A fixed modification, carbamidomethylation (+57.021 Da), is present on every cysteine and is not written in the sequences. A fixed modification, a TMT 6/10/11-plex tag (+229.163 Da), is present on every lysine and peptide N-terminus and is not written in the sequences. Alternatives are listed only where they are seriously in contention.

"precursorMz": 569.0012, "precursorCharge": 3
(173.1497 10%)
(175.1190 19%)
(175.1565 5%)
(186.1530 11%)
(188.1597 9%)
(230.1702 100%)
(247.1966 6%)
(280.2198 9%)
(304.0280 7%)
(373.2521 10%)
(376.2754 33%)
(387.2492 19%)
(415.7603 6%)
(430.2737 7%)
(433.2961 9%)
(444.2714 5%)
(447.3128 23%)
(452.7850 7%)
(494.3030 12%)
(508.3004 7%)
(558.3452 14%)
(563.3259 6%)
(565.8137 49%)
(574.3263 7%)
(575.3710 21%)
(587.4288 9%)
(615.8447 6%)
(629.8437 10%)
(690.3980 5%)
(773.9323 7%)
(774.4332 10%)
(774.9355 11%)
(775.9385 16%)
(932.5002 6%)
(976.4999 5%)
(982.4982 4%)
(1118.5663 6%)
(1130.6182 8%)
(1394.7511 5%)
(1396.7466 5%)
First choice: KGEGGQN[Deamidated]QAK (confident, 99%)
Mods: deamidation on N7
Molecular formula: C64[13C]12H128N17[15N]3O23
Calculated monoisotopic mass: 1703.9775 Da
Share of listed intensity explained: 62%
Bond coverage: 8 of 9
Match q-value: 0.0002
Observed mass: 1703.982 Da
Stretches of unproven order: G2-E3
Peak identities:
(173.1497 10%) (none)
(175.1190 19%) (none)
(175.1565 5%) (none)
(186.1530 11%) (none)
(188.1597 9%) (none)
(230.1702 100%) (intact tag)
(247.1966 6%) (none)
(280.2198 9%) (none)
(304.0280 7%) (none)
(373.2521 10%) (none)
(376.2754 33%) (y1)
(387.2492 19%) (b3²⁺)
(415.7603 6%) (b4²⁺)
(430.2737 7%) (none)
(433.2961 9%) (none)
(444.2714 5%) (b5²⁺)
(447.3128 23%) (y2)
(452.7850 7%) (none)
(494.3030 12%) (none)
(508.3004 7%) (b6²⁺)
(558.3452 14%) (y3-NH3)
(563.3259 6%) (prec-NH3³⁺)
(565.8137 49%) (b7²⁺)
(574.3263 7%) (none)
(575.3710 21%) (y3)
(587.4288 9%) (b1)
(615.8447 6%) (none)
(629.8437 10%) (b8²⁺)
(690.3980 5%) (y4)
(773.9323 7%) (none)
(774.4332 10%) (none)
(774.9355 11%) (none)
(775.9385 16%) (none)
(932.5002 6%) (y7)
(976.4999 5%) (none)
(982.4982 4%) (none)
(1118.5663 6%) (y9)
(1130.6182 8%) (b7)
(1394.7511 5%) (none)
(1396.7466 5%) (none)

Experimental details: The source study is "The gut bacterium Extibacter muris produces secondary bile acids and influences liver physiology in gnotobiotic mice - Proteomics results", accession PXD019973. The origin of the sample is Mus musculus. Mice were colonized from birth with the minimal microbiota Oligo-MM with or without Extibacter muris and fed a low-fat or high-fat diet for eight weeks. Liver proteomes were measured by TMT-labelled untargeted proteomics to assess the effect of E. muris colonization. Sample conditions: material: liver. The protein sample was treated with trypsin for digestion. The experiment used Q Exactive HF as its mass spectrometer.